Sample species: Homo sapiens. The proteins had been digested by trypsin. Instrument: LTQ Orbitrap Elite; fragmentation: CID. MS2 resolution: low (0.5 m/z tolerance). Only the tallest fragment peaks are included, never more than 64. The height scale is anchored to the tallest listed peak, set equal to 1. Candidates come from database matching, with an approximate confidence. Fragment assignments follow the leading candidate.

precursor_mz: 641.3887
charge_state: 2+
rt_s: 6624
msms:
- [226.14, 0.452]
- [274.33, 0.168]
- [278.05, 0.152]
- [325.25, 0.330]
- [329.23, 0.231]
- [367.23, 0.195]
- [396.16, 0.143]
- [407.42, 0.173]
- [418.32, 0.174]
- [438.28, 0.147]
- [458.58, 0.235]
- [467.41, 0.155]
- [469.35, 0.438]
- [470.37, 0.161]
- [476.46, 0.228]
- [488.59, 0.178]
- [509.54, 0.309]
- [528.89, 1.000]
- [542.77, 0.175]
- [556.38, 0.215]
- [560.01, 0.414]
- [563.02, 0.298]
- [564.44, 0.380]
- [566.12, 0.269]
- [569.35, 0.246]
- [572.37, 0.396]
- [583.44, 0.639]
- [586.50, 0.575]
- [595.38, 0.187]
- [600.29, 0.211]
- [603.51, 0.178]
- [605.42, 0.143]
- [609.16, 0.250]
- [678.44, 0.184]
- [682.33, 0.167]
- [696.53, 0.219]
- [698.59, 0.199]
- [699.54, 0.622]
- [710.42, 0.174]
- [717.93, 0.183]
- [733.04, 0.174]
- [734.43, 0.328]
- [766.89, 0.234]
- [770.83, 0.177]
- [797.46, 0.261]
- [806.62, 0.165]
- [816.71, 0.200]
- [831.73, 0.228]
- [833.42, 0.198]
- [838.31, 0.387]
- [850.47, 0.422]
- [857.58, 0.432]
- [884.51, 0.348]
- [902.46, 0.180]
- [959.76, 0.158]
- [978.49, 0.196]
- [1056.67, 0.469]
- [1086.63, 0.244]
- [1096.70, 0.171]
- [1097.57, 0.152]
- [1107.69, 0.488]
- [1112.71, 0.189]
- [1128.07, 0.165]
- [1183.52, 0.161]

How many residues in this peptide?
12 residues in total.

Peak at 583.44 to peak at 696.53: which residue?
Spacing 113.09 -> leucine or isoleucine (L/I), residue mass 113.08.

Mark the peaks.
274.33 y2 +VR, 458.58 y4 +AL, 586.50 y5 +Q, 699.54 y6 +L, 959.76 y8 +FL, 1056.67 y9 +P, 528.89 y9 2+, 564.44 y10 2+ +A, 226.14 b3 +PGA, 583.44 b6 +PFL, 696.53 b7 +L, 1107.69 b11, 569.35 y5-NH3, 678.44 b7-H2O, 806.62 b8-H2O

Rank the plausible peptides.
1) PGAPFLLQALVR (high, 99%)

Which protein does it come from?
Complement C4-A (C4A, P0C0L4), residues 380 to 391 (not unique: other genes encoding it, 1).

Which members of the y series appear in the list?
y2, y4, y5, y6, y8, y9 and y10.

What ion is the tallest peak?
At m/z 528.89: y9 2+, corresponding to the last 9 residues (PFLLQALVR), charge 2+.